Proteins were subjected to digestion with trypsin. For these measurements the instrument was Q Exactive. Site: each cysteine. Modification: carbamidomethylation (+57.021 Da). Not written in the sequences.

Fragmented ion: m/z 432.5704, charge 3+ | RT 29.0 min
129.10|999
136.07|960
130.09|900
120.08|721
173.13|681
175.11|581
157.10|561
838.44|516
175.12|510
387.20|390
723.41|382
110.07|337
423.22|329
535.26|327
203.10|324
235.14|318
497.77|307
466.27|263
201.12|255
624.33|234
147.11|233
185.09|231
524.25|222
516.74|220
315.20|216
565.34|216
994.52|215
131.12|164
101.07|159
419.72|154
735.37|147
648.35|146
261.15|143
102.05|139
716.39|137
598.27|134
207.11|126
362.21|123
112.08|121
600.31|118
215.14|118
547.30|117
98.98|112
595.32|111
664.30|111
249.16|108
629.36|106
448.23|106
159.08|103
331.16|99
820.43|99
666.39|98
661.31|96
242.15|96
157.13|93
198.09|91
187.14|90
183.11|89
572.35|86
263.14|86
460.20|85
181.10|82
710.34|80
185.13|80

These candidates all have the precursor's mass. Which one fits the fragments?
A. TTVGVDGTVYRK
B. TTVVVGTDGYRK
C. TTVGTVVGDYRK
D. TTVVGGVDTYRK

A, peptide TTVGVDGTVYRK.

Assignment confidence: 0.99
Peak annotations: 129.10 = y1-H2O, 130.09 = y1-NH3, 136.07 = imm(Y), 147.11 = y1, 175.11 = a2, 185.09 = b2-H2O, 203.10 = b2, 362.21 = y6²⁺, 419.72 = y7²⁺, 466.27 = y3, 497.77 = y9²⁺, 547.30 = y10²⁺, 565.34 = y4, 648.35 = prec²⁺, 666.39 = y5, 723.41 = y6, 820.43 = y7-H2O, 838.44 = y7, 994.52 = y9